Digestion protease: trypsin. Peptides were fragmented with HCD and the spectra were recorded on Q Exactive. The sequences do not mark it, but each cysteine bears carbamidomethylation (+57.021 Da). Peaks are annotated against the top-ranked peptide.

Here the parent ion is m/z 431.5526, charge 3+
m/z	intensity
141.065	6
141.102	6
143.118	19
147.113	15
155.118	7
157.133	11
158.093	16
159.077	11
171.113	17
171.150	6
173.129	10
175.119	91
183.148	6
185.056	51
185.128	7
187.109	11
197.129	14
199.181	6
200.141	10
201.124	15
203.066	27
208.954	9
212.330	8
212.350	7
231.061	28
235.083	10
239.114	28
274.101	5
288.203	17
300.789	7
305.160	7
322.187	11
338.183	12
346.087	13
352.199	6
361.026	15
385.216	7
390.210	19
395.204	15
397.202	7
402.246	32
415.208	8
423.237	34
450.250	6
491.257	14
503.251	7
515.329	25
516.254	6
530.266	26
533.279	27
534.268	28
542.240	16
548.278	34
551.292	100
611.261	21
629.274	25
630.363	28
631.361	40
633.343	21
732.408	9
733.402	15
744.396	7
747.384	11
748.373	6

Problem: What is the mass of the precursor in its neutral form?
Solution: 1291.636 Da, which is the difference m/z − 1.00728 multiplied by 3.

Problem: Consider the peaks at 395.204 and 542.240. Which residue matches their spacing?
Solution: It works out to 147.036, which fits methionine (M) with oxidation (residue mass 147.035).

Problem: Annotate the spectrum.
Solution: 158.09 y(1)-NH3+; 175.12 y(1)+; 239.11 b(2)+; 305.16 y(2)-NH3+; 322.19 y(2)+; 338.18 b(3)+; 395.20 b(4)+; 423.24 y(3)+; 533.28 y(4)-H2O+; 534.27 y(4)-NH3+; 542.24 b(5)+; 551.29 y(4)+; 611.26 b(6)-H2O+; 629.27 b(6)+; 733.40 y(6)-H2O+

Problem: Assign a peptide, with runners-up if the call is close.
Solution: THVGM(ox)SIQTFR
ID confidence: 99%

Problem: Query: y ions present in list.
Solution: y1, y2, y3 and y4.

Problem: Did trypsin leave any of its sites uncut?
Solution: There are none.

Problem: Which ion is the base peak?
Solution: The signal at m/z 551.292 corresponds to y(4)+, namely the last 4 residues (QTFR), charge 1+.